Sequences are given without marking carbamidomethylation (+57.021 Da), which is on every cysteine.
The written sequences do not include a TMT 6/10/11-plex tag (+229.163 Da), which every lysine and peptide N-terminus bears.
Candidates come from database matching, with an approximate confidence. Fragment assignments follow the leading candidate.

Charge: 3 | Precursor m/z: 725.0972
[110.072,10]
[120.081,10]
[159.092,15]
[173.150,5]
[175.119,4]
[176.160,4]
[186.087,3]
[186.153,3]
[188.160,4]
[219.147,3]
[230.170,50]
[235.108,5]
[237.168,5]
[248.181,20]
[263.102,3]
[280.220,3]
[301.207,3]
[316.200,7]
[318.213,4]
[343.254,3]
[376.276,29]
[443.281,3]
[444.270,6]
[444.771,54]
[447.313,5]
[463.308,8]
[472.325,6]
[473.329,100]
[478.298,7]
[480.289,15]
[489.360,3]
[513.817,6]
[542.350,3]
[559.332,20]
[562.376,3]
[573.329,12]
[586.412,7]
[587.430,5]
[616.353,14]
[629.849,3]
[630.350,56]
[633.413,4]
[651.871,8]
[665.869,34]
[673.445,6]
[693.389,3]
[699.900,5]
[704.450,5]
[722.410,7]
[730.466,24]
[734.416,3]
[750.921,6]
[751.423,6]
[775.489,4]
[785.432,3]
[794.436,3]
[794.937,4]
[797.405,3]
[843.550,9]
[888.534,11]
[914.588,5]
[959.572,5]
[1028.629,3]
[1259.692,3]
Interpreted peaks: {"376.276": "y1", "473.329": "y2", "237.168": "y2++", "586.412": "y3", "673.445": "y4", "730.466": "y5", "843.550": "y6", "914.588": "y7", "1028.629": "y8", "587.430": "b1", "888.534": "b3", "444.771": "b3++", "959.572": "b4", "480.289": "b4++", "573.329": "b5++", "1259.692": "b6", "630.350": "b6++", "665.869": "b7++", "722.410": "b8++", "750.921": "b9++", "794.436": "b10++", "785.432": "b10-H2O++", "186.087": "int NA", "159.092": "W immonium", "230.170": "whole tag", "751.423": "b9++ isotope", "794.937": "b10++ isotope"}
Best candidate: KWDAWNALGSLPK - very strong
Modified residues: only the fixed ones
Mass error: +1.6 ppm
Protein: Enoyl-CoA delta isomerase 2 (Eci2, Q9WUR2)
Species: Mus musculus
Order taken from the database: W2-D3

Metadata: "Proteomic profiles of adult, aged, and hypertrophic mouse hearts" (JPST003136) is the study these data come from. The sample was sourced from Mus musculus. Left ventricles homogenized and sonicated, trypsin digested, TMT 10-plex labelled, high-pH reversed-phase fractionated; nanoLC on Easy-nLC, 120 min gradient, Q-Exactive HF DDA top 15. Conditions of this sample: strain: C57BL/6J; material: heart left ventricle. The peptides result from digestion with trypsin. Spectra were acquired by HCD fragmentation.